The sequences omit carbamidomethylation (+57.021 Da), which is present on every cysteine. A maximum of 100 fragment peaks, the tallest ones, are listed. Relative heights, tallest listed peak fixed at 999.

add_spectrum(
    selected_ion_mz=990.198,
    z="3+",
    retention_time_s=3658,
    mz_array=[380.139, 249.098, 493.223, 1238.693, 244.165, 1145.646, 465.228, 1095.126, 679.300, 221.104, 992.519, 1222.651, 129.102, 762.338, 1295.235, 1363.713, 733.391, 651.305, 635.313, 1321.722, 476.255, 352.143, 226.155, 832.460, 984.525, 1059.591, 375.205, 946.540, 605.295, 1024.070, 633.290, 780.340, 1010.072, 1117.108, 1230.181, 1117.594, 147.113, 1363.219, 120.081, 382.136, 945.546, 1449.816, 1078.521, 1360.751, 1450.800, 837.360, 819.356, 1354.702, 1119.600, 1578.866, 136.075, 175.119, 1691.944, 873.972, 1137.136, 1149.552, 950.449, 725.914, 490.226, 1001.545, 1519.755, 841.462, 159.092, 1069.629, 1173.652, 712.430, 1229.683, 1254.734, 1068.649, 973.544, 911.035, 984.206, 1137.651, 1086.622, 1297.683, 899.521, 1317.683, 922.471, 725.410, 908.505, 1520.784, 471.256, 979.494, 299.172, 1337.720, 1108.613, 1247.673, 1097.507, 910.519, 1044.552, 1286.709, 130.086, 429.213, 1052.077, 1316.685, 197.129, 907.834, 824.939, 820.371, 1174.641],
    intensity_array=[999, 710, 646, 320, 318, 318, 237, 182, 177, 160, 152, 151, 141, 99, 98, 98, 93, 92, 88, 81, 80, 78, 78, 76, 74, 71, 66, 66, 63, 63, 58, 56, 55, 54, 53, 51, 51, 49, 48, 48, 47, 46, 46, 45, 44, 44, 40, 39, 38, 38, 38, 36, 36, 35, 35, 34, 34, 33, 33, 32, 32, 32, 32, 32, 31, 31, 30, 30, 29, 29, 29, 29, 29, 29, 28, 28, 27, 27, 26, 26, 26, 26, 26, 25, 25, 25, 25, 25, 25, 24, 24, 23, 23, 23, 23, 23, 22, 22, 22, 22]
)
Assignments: b3 at 380.139; b2 at 249.098; b4 at 493.223; y21²⁺ at 1238.693; y2 at 244.165; y20²⁺ at 1145.646; a4 at 465.228; y19²⁺ at 1095.126; b5 at 679.300; a2 at 221.104; y10 at 1222.651; y1-H2O at 129.102; b6-H2O at 762.338; y22²⁺ at 1295.235; b23²⁺+i at 1363.713; y6 at 733.391; a5 at 651.305; y11 at 1321.722; y4 at 476.255; a3 at 352.143; y2-H2O at 226.155; y7 at 832.460; precursor-NH3³⁺ at 984.525; y9 at 1059.591; y3 at 375.205; y5 at 605.295; b6 at 780.340; y17²⁺ at 1010.072; y21-NH3²⁺ at 1230.181; y1 at 147.113; b23²⁺ at 1363.219; y8 at 945.546; y12 at 1449.816; b9 at 1078.521; y23²⁺ at 1360.751; b7 at 837.360; b7-H2O at 819.356; b23-NH3²⁺ at 1354.702; y13 at 1578.866; imm. Y at 136.075; y14 at 1691.944; b15²⁺ at 873.972; y20-NH3²⁺ at 1137.136; b10 at 1149.552; b8 at 950.449; y12²⁺+i at 725.914; y17-NH3²⁺ at 1001.545; b13 at 1519.755; imm. W at 159.092; b20-H2O²⁺ at 1173.652; y21-H2O²⁺ at 1229.683; precursor-H2O³⁺ at 984.206; y19-NH3²⁺ at 1086.622; b22²⁺ at 1297.683; y12²⁺ at 725.410; int(GIQ) at 299.172; y15²⁺ at 910.519; y22-NH3²⁺ at 1286.709; y1-NH3 at 130.086
Sequence: (-17.03)-QHMLWTGIQAKLEKVYNLVKETMPK [0.99]
Modified residues: cyclisation to pyroglutamate on the N-terminus | Chemical formula: C136H218N34O36S2 | Calculated monoisotopic mass: 2967.5714 Da | Cleavages seen: 23 of 24 | Protein: DNA-directed RNA polymerase III subunit RPC5 (POLR3E, Q9NVU0) | Protein positions: 419-443 | Protein's organism: Homo sapiens | Precursor neutral mass: 2967.572 Da | Order not fixed by the main ion series: Q1-H2

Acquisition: Origin (species): Homo sapiens. Enzyme: trypsin. The method of fragmentation was HCD.